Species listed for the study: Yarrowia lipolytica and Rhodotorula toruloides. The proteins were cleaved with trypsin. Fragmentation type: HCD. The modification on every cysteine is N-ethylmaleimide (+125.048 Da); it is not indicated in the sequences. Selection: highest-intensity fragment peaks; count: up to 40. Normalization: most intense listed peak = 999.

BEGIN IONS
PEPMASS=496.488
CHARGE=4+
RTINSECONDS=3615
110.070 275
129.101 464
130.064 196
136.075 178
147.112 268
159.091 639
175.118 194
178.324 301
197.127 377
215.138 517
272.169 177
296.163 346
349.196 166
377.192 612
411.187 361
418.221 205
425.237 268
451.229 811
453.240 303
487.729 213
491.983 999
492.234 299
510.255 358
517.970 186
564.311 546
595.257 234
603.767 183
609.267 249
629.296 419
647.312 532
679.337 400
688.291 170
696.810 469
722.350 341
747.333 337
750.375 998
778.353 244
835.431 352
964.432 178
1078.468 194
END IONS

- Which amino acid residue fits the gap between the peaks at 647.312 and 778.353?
  A difference of 131.041 is observed; it matches methionine (M), residue mass 131.040.

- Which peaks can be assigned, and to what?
  147.11 (y1+ +K), 510.26 (y4+ +EYA), 647.31 (y5+ +H), 778.35 (y6+ +M), 964.43 (y7+ +W), 1078.47 (y8+ +N), 603.77 (y9++ +Q), 696.81 (y10++ +W), 747.33 (y11++ +T), 629.30 (y15+++), 377.19 (b4+), 296.16 (b6++ +LT), 129.10 (y1-H2O+), 595.26 (y9-NH3++), 688.29 (y10-NH3++), 349.20 (a4+), 491.98 (precursor-H2O++++), 492.23 (precursor-NH3++++), 197.13 (internal LT-H2O), 215.14 (internal LT), 110.07 (imm H), 136.08 (imm Y), 159.09 (imm W)

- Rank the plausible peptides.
  PAAHLTWQNWMHEYAK
Estimated probability: 99%
Also possible: -

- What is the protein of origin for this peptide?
  Chromatin structure-remodeling complex protein RSC7 (Rt10032_c12g4900, A0A511KKI5, Rhodotorula toruloides), residues 348 to 363 (not unique: other genes encoding it, 2).

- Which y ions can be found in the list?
  y1, y4, y5, y6, y7, y8, y9, y10, y11 and y15.